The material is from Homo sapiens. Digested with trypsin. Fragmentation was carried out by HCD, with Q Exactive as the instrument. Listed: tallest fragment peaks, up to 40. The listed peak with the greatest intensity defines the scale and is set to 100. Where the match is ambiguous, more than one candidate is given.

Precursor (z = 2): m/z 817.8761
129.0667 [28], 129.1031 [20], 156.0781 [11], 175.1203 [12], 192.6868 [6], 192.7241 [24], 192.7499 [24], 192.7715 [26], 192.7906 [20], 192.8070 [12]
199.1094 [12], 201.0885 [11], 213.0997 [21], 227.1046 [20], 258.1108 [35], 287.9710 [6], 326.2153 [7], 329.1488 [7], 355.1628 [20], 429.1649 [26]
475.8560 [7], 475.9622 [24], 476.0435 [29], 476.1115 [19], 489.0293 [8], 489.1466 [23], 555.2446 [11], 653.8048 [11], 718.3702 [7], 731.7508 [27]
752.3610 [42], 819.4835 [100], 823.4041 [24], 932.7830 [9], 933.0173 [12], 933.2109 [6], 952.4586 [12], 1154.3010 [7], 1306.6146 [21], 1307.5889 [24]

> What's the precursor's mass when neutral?
Using (m/z − 1.00728) × 2, the mass is 1633.738 Da.

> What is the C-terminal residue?
H, histidine.

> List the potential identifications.
GAEAPEQEAPEEALGH
Assignment confidence: 99%

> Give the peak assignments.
[(156.0781, "y1"), (213.0997, "y2"), (752.3610, "y7"), (823.4041, "y8"), (1306.6146, "y12"), (653.8048, "y12^2"), (129.0667, "b2"), (258.1108, "b3"), (329.1488, "b4"), (555.2446, "b6"), (355.1628, "internal PEQ")]